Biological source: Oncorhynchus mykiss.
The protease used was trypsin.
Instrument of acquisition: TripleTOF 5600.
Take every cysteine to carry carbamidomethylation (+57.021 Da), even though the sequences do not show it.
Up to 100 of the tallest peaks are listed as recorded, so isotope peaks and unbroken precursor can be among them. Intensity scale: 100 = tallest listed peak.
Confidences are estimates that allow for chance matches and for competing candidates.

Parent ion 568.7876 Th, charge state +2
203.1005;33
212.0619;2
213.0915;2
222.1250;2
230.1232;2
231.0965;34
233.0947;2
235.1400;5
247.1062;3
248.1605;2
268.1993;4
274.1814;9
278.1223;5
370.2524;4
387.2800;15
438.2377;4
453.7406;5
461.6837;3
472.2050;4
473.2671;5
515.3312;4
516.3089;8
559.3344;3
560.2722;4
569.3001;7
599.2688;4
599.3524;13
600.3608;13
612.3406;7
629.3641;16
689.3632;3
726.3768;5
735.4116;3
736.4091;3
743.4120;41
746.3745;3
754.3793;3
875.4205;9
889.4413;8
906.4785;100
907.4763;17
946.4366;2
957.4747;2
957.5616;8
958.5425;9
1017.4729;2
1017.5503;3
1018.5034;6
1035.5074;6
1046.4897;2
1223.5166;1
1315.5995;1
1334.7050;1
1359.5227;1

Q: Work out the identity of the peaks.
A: y2 at 274.1814, y4 at 515.3312, y5 at 629.3641, y6 at 743.4120, y7 at 906.4785, y7^2 at 453.7406, y8 at 1035.5074, b2 at 231.0965, y5-NH3 at 612.3406, y6-NH3 at 726.3768, y7-NH3 at 889.4413, y8-NH3 at 1018.5034, a2 at 203.1005, prec-NH3^2 at 560.2722, y7+i at 907.4763

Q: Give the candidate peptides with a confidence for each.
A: TEYNNQLVR (99%)

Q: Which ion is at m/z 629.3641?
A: The ion y5 accounts for m/z 629.3641: the last 5 residues (NQLVR), charge 1+.

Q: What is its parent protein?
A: Carnitine O-palmitoyltransferase 2, mitochondrial (cpt2, A0A8C7TQB3), residues 151 to 159; the same sequence is also encoded elsewhere (other genes: 1).

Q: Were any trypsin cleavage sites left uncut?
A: No missed sites.